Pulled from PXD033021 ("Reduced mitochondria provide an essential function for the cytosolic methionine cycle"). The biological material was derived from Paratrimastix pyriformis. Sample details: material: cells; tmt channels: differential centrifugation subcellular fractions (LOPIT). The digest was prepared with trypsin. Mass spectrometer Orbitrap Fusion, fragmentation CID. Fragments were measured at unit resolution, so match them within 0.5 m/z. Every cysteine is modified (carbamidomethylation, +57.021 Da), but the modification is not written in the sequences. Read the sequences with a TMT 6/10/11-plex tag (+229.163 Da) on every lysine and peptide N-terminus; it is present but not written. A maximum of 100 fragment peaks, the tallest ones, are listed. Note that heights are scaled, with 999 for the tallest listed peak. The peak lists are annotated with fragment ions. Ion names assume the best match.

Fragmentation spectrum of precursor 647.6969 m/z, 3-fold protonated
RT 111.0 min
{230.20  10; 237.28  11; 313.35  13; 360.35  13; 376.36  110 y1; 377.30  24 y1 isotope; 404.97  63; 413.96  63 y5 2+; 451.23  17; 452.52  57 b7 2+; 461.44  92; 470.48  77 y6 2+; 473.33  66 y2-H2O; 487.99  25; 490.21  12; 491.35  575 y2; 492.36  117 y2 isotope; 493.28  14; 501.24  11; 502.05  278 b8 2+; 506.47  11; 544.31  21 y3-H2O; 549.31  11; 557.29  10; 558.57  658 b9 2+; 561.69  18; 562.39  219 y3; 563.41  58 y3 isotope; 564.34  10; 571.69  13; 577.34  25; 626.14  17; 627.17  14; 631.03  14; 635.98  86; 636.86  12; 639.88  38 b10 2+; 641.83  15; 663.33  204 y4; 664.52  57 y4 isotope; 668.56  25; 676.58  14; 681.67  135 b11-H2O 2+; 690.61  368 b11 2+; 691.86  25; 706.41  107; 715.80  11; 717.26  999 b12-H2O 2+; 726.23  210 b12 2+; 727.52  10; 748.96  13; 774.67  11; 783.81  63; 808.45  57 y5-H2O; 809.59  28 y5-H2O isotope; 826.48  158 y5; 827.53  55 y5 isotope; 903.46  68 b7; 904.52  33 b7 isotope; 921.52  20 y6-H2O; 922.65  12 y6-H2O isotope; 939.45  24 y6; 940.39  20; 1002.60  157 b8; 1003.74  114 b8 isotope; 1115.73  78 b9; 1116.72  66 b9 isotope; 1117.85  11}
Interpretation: IYAPDGGVIYTADK
Confidence: secure
Not ruled out: -
Modified residues: only the fixed ones; Chemical formula: C84[13C]8H143N17[15N]2O26; Error: +1.4 ppm; Backbone bonds with an ion: 7 of 13; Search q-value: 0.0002; Protein match: Copii-coated vesicle protein (PAPYR_4655, A0ABQ8UJE8); Location: 59-72